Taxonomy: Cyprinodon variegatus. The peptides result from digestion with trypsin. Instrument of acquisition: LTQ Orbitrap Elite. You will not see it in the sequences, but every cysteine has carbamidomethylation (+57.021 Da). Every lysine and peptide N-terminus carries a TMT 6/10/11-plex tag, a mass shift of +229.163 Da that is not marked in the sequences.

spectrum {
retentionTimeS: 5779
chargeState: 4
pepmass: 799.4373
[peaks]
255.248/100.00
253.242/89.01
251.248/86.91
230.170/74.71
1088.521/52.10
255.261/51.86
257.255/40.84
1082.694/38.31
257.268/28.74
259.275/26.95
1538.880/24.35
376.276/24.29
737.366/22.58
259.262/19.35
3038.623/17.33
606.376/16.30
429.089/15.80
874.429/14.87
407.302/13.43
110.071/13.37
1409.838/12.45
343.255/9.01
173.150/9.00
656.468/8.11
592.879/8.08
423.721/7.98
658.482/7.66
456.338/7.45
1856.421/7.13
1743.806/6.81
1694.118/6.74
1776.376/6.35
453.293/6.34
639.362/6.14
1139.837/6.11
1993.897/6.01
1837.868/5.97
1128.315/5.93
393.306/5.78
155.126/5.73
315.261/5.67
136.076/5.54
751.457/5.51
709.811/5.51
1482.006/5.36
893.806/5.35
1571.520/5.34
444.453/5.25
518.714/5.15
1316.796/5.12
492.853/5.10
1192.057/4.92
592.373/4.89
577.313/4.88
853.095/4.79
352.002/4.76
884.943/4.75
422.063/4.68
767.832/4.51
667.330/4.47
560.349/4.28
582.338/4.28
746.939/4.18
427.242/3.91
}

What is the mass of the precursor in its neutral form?
3193.720 Da, found by subtracting 1.00728 from the m/z and multiplying the difference by 4.

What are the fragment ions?
376.28 → y1 +K
453.29 → y4++ +GKD
582.34 → y6++ +EE
639.36 → y7++ +N
343.26 → b1 +L
456.34 → b2 +L
407.30 → b3++ +K
1082.69 → b6 +PGD
606.38 → b7++ +E
1409.84 → b9 +PT
1538.88 → b10 +E
884.94 → y11-NH3++
315.26 → a1
136.08 → imm(Y)
230.17 → cleaved tag

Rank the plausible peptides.
1) LLKPGDEPTEYTDNEEGKDK, probability 99%

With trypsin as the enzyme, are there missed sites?
Uncut after K18; total 1.

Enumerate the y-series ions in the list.
y1, y4, y6 and y7.

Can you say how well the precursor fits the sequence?
From the calculated m/z, 799.4364, an error of +1.1 ppm follows.